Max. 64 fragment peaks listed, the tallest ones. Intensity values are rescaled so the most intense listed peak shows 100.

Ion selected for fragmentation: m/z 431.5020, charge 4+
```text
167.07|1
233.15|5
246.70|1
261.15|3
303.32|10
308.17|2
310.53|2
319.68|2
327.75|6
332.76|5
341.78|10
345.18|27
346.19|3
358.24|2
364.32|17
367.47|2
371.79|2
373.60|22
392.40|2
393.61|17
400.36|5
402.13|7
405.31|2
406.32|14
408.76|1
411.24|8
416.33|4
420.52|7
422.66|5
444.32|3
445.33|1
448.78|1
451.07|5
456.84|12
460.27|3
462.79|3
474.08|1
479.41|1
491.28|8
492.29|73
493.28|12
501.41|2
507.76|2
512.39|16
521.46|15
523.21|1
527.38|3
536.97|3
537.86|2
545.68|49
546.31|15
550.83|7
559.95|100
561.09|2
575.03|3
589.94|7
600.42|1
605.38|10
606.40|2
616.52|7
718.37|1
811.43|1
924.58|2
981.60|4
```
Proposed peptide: [TMT6plex]-TLTHEIGHIFGLR
Estimated probability: 0.99
Modifications: a TMT 6/10/11-plex tag on the N-terminus
Molecular formula: C76[13C]4H128N21[15N]O20
Error: +0.5 ppm
Cleavages seen: 9 of 12
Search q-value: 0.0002
From protein: Archaemetzincin-2 (AMZ2, Q86W34)
Matched peaks: a1 or y5²⁺ (303.32); b4²⁺ (341.78); y3 (345.18); y6²⁺ (371.79); b8³⁺ (373.60); y10³⁺ (393.61); y7²⁺ (400.36); b5²⁺ (406.32); b9³⁺ (411.24); a2 (416.33); b2 (444.32); y8²⁺ (456.84); b6²⁺ (462.79); b7²⁺ (491.28); y4 (492.29); y4 iso1 (493.28); y9-H2O²⁺ (512.39); y9²⁺ (521.46); b3-H2O (527.38); b3 (545.68); b8-H2O²⁺ (550.83); b8²⁺ (559.95); y10²⁺ (589.94); y5 (605.38); y5 iso1 (606.40); b9²⁺ (616.52); b6 (924.58); b7 (981.60)

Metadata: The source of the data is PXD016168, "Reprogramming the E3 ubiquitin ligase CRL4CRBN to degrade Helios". Organism: Homo sapiens. Conditions of this sample: run type: fraction series; strain: Jurkat; material: cells; health: T-cell acute lymphoblastic leukemia cell line; time: 4 hours; tmt channels: vehicle (DMSO) x3, ALV1 1 µM, ALV2 1 µM; fraction: 7. Enzyme used for proteolysis: trypsin. Which instrument and fragmentation? Orbitrap Fusion Lumos and CID. Fragment masses are of low resolution, good to about 0.5 m/z.